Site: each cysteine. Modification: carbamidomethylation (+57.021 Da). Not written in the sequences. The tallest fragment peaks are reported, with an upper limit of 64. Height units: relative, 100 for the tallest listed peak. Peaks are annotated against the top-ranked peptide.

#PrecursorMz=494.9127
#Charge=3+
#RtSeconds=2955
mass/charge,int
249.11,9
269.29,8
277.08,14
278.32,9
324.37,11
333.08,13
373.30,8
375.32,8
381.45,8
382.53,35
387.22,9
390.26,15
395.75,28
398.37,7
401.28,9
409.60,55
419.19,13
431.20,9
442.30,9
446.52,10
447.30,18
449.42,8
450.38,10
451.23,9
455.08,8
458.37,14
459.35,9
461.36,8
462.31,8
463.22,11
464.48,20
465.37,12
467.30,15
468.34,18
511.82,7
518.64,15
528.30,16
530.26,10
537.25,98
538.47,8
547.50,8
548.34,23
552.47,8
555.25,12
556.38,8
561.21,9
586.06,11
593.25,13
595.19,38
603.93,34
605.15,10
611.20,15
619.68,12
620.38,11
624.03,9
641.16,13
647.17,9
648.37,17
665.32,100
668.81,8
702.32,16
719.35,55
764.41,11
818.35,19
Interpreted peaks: y(3) at 390.26 | y(4) at 537.25 | y(4)^2 at 269.29 | y(5) at 665.32 | y(6) at 764.41 | y(6)^2 at 382.53 | y(8)^2 at 468.34 | y(11)^2 at 603.93 | b(2) at 277.08 | b(4) at 447.30 | b(5) at 548.34 | b(7) at 719.35 | b(8) at 818.35 | b(8)^2 at 409.60 | b(10)^2 at 547.50 | y(3)-NH3 at 373.30 | b(5)-H2O at 530.26 | a(2) at 249.11 | b(12)^2 or y(12)^2 at 668.81
Possible peptides:
- FEGLTGNVQFNEK [firm]
Formula: C66H99N17O22; Theoretical neutral mass: 1481.7151 Da; Precursor error: +0.8 ppm; Share of listed intensity explained: 51%; Protein: Glutamate receptor 1 (Gria1, P19490); Location: 346-358

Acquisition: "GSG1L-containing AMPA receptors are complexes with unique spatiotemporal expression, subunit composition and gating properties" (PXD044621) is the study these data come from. The analysed material came from Rattus norvegicus. Affinity purification from solubilized rat brain membranes; SDS-PAGE, silver stain, lanes cut in two, in-gel trypsin digestion; nano-LC C18 reversed phase, Orbitrap Elite, positive ESI, CID top-10 data-dependent acquisition. Conditions of this sample: material: brain membranes; extract: affinity purified protein complexes, in-gel tryptic digest. Proteins were cut into peptides with trypsin. The instrument was LTQ Orbitrap Elite. The fragment scans are low resolution (about ±0.5 m/z).